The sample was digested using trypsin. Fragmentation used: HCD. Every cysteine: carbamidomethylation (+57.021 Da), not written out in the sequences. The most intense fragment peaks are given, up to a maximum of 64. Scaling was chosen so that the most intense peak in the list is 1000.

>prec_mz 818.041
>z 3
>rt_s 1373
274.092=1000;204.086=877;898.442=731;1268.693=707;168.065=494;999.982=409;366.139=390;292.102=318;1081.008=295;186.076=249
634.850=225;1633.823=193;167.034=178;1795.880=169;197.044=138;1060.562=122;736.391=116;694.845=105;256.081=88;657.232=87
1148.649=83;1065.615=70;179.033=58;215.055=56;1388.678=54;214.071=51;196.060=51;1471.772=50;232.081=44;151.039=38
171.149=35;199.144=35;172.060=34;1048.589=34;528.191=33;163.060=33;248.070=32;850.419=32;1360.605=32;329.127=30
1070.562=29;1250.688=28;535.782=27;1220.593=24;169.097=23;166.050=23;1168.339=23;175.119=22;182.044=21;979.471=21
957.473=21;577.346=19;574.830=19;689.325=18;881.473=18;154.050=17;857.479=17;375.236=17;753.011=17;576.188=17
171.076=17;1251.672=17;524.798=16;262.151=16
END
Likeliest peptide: VVLGAHN[Glycan:HexNAc3Hex3NeuAc1]LSR (0.90)
Modifications: an N-glycan of composition HexNAc3Hex3NeuAc1 on N7
Formula: C99H166N20O51
Monoisotopic mass: 2451.1011 Da
Share of listed intensity explained: 71%
Observed mass: 2451.101 Da
Identified fragments:
274.092 → ox NeuAc-H2O
204.086 → ox HexNAc
898.442 → Y4++
1268.693 → Y1+
168.065 → ox HexNAc-2H2O
366.139 → ox HexHexNAc
292.102 → ox NeuAc
186.076 → ox HexNAc-H2O
634.850 → Y1++
1633.823 → Y3+
1795.880 → Y4+
736.391 → y7-H2O+
657.232 → ox HexHexNAcNeuAc
1065.615 → Y0+
1471.772 → Y2+
171.149 → a2+
199.144 → b2+
528.191 → ox Hex2HexNAc
175.119 → y1+
979.471 → Y5++
577.346 → b6+
375.236 → y3+
262.151 → y2+